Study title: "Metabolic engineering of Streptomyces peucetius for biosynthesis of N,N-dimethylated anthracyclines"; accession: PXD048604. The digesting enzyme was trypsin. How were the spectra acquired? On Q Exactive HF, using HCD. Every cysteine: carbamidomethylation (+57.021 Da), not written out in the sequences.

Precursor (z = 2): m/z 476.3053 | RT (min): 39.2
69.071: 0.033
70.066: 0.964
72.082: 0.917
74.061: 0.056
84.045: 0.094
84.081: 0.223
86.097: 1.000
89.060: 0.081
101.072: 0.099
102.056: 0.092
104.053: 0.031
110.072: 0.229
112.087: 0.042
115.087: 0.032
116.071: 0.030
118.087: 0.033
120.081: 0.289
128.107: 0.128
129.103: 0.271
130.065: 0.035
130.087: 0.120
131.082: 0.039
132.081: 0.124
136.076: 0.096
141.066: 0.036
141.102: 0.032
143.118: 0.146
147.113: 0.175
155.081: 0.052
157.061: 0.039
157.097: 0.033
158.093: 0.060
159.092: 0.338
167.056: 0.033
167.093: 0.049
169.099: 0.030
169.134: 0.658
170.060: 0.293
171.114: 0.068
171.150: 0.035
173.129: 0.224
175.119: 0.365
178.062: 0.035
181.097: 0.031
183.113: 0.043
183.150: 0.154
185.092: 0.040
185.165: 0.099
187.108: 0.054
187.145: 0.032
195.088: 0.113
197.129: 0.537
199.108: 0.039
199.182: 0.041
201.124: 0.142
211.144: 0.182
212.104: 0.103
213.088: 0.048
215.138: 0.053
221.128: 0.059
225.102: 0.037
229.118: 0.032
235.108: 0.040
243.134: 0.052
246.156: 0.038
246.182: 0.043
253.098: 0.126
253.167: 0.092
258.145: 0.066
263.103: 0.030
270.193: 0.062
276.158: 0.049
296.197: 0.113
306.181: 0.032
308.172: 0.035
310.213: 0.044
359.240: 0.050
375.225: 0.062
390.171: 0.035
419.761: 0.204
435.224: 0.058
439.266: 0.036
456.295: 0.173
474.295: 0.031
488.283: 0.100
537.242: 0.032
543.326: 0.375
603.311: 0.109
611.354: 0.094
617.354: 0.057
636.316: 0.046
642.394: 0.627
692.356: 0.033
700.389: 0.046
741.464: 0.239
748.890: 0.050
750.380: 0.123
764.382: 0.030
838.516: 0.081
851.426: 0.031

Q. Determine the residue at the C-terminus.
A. Arginine [R].

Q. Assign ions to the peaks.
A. 175.12 [y1 +R]; 246.16 [y2 +A]; 359.24 [y3 +I]; 456.30 [y4 +P]; 543.33 [y5 +S]; 642.39 [y6 +V]; 741.46 [y7 +V]; 838.52 [y8 +P]; 419.76 [y8²⁺]; 211.14 [b2 +IP]; 310.21 [b3 +V]; 158.09 [y1-NH3]; 439.27 [y4-NH3]; 183.15 [a2]; 157.10 [internal SP-CO]; 169.10 [internal VS-H2O]; 169.13 [internal PV-CO]; 185.09 [internal SP]; 187.11 [internal VS]; 197.13 [internal PV]; 296.20 [internal PVV]; 70.07 [imm P]; 72.08 [imm V]; 86.10 [imm L/I]; 112.09 [imm R-NH3]

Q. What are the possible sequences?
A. IPVVSPIAR [confident]